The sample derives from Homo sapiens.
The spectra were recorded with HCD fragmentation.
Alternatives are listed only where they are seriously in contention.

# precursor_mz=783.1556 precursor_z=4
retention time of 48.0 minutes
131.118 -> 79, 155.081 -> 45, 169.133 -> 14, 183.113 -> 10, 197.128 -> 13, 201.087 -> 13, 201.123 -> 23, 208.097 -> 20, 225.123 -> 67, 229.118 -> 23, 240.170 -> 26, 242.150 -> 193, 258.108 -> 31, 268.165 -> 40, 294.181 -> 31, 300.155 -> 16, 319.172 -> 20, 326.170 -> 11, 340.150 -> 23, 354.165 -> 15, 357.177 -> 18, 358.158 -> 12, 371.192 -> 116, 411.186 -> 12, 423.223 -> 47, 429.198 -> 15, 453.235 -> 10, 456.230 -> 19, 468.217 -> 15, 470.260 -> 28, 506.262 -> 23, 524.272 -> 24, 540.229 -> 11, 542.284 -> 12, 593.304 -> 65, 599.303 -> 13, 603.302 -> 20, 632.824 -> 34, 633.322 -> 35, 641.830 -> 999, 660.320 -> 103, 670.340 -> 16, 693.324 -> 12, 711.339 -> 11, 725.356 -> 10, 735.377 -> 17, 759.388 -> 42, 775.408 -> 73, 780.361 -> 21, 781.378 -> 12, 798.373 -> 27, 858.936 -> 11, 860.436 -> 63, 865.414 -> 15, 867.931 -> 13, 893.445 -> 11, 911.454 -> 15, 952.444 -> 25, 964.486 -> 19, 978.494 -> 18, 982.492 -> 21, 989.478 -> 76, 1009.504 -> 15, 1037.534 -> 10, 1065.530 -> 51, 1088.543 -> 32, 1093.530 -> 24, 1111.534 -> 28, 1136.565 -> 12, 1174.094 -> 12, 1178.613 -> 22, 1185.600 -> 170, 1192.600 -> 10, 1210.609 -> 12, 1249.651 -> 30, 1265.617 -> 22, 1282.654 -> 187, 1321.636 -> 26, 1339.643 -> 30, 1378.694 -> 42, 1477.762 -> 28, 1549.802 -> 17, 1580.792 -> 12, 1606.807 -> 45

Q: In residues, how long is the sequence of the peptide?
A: The peptide is 31 residues long.

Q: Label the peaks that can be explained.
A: 319.17 y3 +GSR, 456.23 y4 +H, 603.30 y5 +F, 660.32 y6 +G, 759.39 y7 +V, 860.44 y8 +T, 989.48 y9 +E, 1088.54 y10 +V, 1185.60 y11 +P, 593.30 y11^2, 1282.65 y12 +P, 641.83 y12^2, 1549.80 y15 +PGL, 775.41 y15^2, 1174.09 y24^2, 242.15 b2 +LQ, 371.19 b3 +E, 470.26 b4 +V, 599.30 b5 +E, 670.34 b6 +A, 1580.79 b16, 867.93 b18^2 +PG, 1265.62 y12-NH3, 632.82 y12-H2O^2, 633.32 y12-NH3^2, 225.12 b2-NH3, 354.17 b3-NH3, 453.24 b4-NH3, 858.94 b18-H2O^2, 964.49 b20-NH3^2, 155.08 int(PG), 169.13 int(VP-CO), 183.11 int(LS-H2O), 197.13 int(VP), 201.09 int(EA), 201.12 int(LS), 229.12 int(EV), 258.11 int(QE), 268.17 int(PGL), 294.18 int(PPV), 300.16 int(VEA), 326.17 int(PVE), 340.15 int(EVE-H2O), 357.18 int(QEV), 358.16 int(EVE), 423.22 int(PPVE), 429.20 int(EVEA), 524.27 int(PPVET)

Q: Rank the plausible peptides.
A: LQEVEALSGSVHSGSVPGLPPVETVGFHGSR
Confidence: 0.99

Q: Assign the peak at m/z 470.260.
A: The m/z 470.260 peak is b4, meaning the first 4 residues (LQEV), charge 1+.